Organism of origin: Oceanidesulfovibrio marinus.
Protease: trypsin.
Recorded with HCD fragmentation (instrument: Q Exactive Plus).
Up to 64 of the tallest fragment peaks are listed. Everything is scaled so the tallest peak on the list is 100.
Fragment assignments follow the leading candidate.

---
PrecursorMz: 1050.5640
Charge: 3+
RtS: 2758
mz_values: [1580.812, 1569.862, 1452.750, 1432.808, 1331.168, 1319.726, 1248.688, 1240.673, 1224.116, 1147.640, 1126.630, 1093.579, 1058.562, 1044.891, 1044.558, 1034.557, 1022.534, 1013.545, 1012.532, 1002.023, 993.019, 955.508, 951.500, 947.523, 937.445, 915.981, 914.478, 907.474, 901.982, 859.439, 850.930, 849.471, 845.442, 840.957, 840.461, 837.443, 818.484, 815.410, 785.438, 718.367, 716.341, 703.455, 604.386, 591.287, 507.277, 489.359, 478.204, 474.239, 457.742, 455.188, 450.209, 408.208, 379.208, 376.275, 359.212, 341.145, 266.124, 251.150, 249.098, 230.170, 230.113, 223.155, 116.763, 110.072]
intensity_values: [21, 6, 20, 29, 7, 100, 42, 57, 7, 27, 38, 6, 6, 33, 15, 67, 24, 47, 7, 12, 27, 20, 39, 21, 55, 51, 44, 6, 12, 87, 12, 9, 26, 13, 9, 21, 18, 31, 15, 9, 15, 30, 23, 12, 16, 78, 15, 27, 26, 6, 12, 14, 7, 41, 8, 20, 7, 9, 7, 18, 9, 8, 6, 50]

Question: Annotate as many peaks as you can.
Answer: 376.28 is y1 | 489.36 is y2 | 604.39 is y3 | 703.46 is y4 | 818.48 is y5 | 947.52 is y6 | 1034.56 is y7 | 1147.64 is y8 | 1248.69 is y9 | 1319.73 is y10 | 1432.81 is y11 | 1569.86 is y12 | 785.44 is y12++ | 849.47 is y13++ | 955.51 is y15++ | 1012.53 is y16++ | 359.21 is b1 | 474.24 is b2 | 716.34 is b4 | 815.41 is b5 | 914.48 is b6 | 1013.55 is b7 | 1126.63 is b8 | 1240.67 is b9 | 1452.75 is b11 | 1580.81 is b12 | 859.44 is b13++ | 915.98 is b14++ | 951.50 is b15++ | 1002.02 is b16++ | 1058.56 is b17++ | 1224.12 is b20++ | 1331.17 is b22++ | 840.46 is y13-H2O++ | 840.96 is y13-NH3++ | 850.93 is b13-NH3++ | 907.47 is b14-NH3++ | 993.02 is b16-H2O++ | 1044.56 is precursor-H2O+++ | 1044.89 is precursor-NH3+++ | 223.16 is HI-CO internal | 251.15 is HI internal | 266.12 is QH internal | 341.15 is PDQ internal | 379.21 is QHI internal | 455.19 is NPDQ internal | 478.20 is PDQH internal | 591.29 is PDQHI internal | 110.07 is immonium H | 230.17 is cleaved tag

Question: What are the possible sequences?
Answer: (+229.16)-EN(+0.98)QNVVVLNPDQHIATLSEDVDLK(+229.16) (prob. 95%)

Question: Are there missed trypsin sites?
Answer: No, none.